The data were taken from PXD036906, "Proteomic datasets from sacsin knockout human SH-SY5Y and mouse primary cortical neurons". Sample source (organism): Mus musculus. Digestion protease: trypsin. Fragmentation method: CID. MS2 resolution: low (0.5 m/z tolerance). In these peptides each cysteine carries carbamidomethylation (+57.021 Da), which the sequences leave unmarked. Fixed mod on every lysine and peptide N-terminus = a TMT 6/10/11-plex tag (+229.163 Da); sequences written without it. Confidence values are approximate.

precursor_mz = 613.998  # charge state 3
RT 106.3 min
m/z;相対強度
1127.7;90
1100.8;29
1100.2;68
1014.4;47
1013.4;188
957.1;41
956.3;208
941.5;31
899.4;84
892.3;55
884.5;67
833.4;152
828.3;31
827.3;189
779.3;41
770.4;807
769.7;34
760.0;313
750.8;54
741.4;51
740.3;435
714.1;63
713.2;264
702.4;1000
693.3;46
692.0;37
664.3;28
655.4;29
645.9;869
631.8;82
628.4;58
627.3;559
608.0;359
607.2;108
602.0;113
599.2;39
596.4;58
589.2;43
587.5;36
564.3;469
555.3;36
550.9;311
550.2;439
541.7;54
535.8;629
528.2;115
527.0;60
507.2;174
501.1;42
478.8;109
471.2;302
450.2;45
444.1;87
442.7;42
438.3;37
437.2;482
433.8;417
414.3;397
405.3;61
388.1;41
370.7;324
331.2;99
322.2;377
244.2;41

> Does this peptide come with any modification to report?
None to report.

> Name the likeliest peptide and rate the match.
NALVLSGGEGYIDFR (confidence 99%)

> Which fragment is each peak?
| m/z | ion |
|---|---|
| 702.4 | b12^2 |
| 645.9 | b11^2 |
| 770.4 | y6 |
| 535.8 | b9^2 |
| 627.3 | b4 |
| 437.2 | y3 |
| 564.3 | b10^2 |
| 550.2 | y4 |
| 740.3 | b5 |
| 433.8 | b7-H2O^2 |
| 322.2 | y2 |
| 608.0 | precursor-H2O^3 |
| 760.0 | b13^2 |
| 550.9 | y10^2 |
| 471.2 | b8^2 |
| 713.2 | y5 |
| 956.3 | y8 |
| 827.3 | b6 |
| 1013.4 | y9 |
| 507.2 | y9^2 |
| 833.4 | b14^2 |
| 528.2 | b3 |
| 478.8 | y8^2 |
| 607.2 | y11^2 |
| 1127.7 | b10 |
| 899.4 | y7 |
| 884.5 | b7 |
| 714.1 | y5 isotope |
| 628.4 | b4 isotope |
| 750.8 | b13-H2O^2 |
| 741.4 | b5 isotope |
| 1014.4 | y9 isotope |
| 693.3 | b12-H2O^2 |
| 450.2 | y7^2 |
| 442.7 | b7^2 |
| 957.1 | y8 isotope |
| 438.3 | y3 isotope |
| 555.3 | b10-H2O^2 |
| 941.5 | b8 |
| 828.3 | b6 isotope |

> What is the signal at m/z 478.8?
Peak at m/z 478.8, assigned y8^2: the last 8 residues (GEGYIDFR), charge 2+.

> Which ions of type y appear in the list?
y2, y3, y4, y5, y6, y7, y8, y9, y10 and y11.